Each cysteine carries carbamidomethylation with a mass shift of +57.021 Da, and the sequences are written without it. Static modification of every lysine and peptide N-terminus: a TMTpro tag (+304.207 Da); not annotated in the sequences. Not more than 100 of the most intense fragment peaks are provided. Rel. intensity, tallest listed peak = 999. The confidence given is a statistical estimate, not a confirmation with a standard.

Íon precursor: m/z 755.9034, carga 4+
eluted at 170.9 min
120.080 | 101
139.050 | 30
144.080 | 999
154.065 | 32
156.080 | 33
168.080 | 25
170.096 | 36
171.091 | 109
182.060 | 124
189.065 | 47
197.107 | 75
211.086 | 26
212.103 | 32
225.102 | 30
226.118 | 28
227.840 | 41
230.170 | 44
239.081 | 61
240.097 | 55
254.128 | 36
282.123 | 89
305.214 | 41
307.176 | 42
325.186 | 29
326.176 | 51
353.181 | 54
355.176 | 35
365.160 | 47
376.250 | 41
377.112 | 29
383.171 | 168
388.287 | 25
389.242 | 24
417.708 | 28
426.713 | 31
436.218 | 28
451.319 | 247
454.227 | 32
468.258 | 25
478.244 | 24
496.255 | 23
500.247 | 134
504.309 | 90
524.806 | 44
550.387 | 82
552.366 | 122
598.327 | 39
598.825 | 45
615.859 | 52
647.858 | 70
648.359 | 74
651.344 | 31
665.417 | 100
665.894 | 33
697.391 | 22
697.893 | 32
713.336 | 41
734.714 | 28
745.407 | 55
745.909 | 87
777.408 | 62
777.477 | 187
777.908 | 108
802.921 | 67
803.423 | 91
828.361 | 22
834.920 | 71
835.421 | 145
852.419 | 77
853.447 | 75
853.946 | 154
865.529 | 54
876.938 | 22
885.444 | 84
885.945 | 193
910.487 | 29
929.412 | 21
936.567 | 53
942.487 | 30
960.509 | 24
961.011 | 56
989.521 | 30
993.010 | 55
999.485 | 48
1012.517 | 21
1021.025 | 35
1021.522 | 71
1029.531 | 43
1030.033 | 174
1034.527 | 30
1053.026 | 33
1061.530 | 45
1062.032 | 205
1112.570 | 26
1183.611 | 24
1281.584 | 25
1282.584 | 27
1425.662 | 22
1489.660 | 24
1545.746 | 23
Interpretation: AQM[Oxidation]SNFLASTTNQQEIASLDVK (90%)
Modified residues: oxidation on M3; Chemical formula: C117[13C]14H216N30[15N]4O44S; Mass error: +2.1 ppm; Backbone bonds with an ion: 12 of 21; Protein match: SWI/SNF-related matrix-associated actin-dependent regulator of chromatin subfamily D member 2 (SMARCD2, Q92925); Residues: 418-439; Precursor neutral mass: 3019.584 Da; Residues the ladder does not order: S4-N5, S9-I16, S18-L19
Peak annotations: 451.319 (y1); 550.387 (y2); 665.417 (y3); 865.529 (y5); 936.567 (y6); 376.250 (b1); 504.309 (b2); 651.344 (b3); 852.419 (b5); 999.485 (b6); 1112.570 (b7); 1183.611 (b8); 910.487 (y14-H2O²⁺); 120.080 (Imm-F); 305.214 (whole tag)

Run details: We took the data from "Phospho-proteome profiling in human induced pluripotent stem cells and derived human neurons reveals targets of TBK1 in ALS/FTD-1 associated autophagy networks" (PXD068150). Taxonomy: Homo sapiens. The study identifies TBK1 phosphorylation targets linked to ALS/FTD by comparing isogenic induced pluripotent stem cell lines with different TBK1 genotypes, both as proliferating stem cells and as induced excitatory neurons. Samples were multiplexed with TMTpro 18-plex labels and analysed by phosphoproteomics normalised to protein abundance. Conditions of this sample: method: TMTpro 18-plex, Orbitrap HCD MS2. Peptides were produced with trypsin as the protease. The method of fragmentation was HCD.